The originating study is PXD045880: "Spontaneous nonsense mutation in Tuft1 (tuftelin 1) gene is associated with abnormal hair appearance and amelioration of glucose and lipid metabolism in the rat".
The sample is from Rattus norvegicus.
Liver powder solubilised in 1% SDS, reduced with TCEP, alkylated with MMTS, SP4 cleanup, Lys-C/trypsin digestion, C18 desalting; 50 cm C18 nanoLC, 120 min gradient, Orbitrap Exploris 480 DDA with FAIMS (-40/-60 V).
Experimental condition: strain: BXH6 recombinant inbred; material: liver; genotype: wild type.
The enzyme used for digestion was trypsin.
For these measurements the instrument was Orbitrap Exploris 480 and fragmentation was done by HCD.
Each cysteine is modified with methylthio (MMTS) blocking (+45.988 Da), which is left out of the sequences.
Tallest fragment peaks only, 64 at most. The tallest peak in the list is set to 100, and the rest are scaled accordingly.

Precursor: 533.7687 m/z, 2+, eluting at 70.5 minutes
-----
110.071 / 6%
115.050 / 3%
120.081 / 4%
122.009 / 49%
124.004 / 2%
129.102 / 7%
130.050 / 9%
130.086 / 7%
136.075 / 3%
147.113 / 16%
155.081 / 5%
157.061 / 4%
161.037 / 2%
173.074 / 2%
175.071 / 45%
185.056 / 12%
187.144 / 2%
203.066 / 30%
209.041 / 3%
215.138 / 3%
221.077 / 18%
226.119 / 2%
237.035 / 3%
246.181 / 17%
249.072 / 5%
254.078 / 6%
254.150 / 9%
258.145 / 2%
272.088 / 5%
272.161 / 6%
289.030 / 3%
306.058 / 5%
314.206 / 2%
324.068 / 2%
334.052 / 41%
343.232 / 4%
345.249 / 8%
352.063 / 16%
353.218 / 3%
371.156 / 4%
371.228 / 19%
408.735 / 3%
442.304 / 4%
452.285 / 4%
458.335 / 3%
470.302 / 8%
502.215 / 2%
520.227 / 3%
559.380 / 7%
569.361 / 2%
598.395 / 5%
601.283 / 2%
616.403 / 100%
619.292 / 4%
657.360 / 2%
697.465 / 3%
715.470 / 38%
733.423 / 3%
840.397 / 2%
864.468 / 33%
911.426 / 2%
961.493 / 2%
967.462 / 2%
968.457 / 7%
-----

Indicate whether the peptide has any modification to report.
The answer is no.

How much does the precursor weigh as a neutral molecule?
First m/z − 1.00728, then × 2: 1065.523 Da.

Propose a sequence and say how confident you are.
1. DSCVGTLVVK, near certain

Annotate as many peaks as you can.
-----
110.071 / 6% none
115.050 / 3% none
120.081 / 4% none
122.009 / 49% none
124.004 / 2% none
129.102 / 7% y1-H2O
130.050 / 9% none
130.086 / 7% y1-NH3
136.075 / 3% none
147.113 / 16% y1
155.081 / 5% none
157.061 / 4% none
161.037 / 2% none
173.074 / 2% none
175.071 / 45% a2
185.056 / 12% b2-H2O
187.144 / 2% internal TL-CO
203.066 / 30% b2
209.041 / 3% internal SC-CO
215.138 / 3% internal TL
221.077 / 18% internal CV-CO
226.119 / 2% none
237.035 / 3% internal SC
246.181 / 17% y2
249.072 / 5% internal CV
254.078 / 6% none
254.150 / 9% internal GTL-H2O
258.145 / 2% internal VGT
272.088 / 5% none
272.161 / 6% internal GTL
289.030 / 3% none
306.058 / 5% none
314.206 / 2% internal TLV
324.068 / 2% a3
334.052 / 41% b3-H2O
343.232 / 4% none
345.249 / 8% y3
352.063 / 16% b3
353.218 / 3% none
371.156 / 4% none
371.228 / 19% internal VGTL
408.735 / 3% none
442.304 / 4% none
452.285 / 4% none
458.335 / 3% y4
470.302 / 8% none
502.215 / 2% none
520.227 / 3% none
559.380 / 7% y5
569.361 / 2% none
598.395 / 5% y6-H2O
601.283 / 2% none
616.403 / 100% y6
619.292 / 4% none
657.360 / 2% none
697.465 / 3% y7-H2O
715.470 / 38% y7
733.423 / 3% none
840.397 / 2% none
864.468 / 33% y8
911.426 / 2% none
961.493 / 2% none
967.462 / 2% none
968.457 / 7% none
-----

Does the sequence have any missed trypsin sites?
Zero missed sites.

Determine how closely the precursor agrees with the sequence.
Against the calculated m/z of 533.7672, the error is +2.8 ppm.